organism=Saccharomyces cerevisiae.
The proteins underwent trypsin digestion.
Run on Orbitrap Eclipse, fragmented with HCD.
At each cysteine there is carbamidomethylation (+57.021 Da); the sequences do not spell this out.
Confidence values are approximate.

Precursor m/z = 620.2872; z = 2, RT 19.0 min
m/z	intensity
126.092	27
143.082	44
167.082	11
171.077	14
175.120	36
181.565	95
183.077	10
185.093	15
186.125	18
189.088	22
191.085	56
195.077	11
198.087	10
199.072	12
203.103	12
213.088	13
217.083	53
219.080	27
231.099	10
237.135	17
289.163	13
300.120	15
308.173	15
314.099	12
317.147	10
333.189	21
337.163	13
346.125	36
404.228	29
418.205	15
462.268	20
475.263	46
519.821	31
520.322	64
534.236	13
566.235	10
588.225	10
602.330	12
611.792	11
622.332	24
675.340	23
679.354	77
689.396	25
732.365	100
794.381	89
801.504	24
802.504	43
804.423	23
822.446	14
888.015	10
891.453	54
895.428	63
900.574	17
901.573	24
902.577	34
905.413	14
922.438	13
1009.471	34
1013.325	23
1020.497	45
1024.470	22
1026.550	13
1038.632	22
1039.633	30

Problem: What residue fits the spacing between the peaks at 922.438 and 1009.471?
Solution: The spacing of 87.033 matches serine (S), whose residue mass is 87.032.

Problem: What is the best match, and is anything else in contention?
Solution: ETSQDGFAAASR
Confidence in the match: secure, 99%

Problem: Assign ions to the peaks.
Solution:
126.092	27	n/a
143.082	44	n/a
167.082	11	n/a
171.077	14	n/a
175.120	36	y1
181.565	95	n/a
183.077	10	n/a
185.093	15	n/a
186.125	18	n/a
189.088	22	n/a
191.085	56	n/a
195.077	11	n/a
198.087	10	n/a
199.072	12	n/a
203.103	12	a2
213.088	13	b2-H2O
217.083	53	n/a
219.080	27	n/a
231.099	10	b2
237.135	17	n/a
289.163	13	n/a
300.120	15	b3-H2O
308.173	15	n/a
314.099	12	n/a
317.147	10	internal TSQ
333.189	21	y3
337.163	13	n/a
346.125	36	n/a
404.228	29	y4
418.205	15	n/a
462.268	20	n/a
475.263	46	y5
519.821	31	n/a
520.322	64	n/a
534.236	13	n/a
566.235	10	n/a
588.225	10	n/a
602.330	12	n/a
611.792	11	n/a
622.332	24	y6
675.340	23	n/a
679.354	77	y7
689.396	25	n/a
732.365	100	n/a
794.381	89	y8
801.504	24	n/a
802.504	43	n/a
804.423	23	n/a
822.446	14	n/a
888.015	10	n/a
891.453	54	n/a
895.428	63	n/a
900.574	17	n/a
901.573	24	n/a
902.577	34	n/a
905.413	14	y9-NH3
922.438	13	y9
1009.471	34	y10
1013.325	23	n/a
1020.497	45	n/a
1024.470	22	n/a
1026.550	13	n/a
1038.632	22	n/a
1039.633	30	n/a

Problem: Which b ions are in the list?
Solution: b2.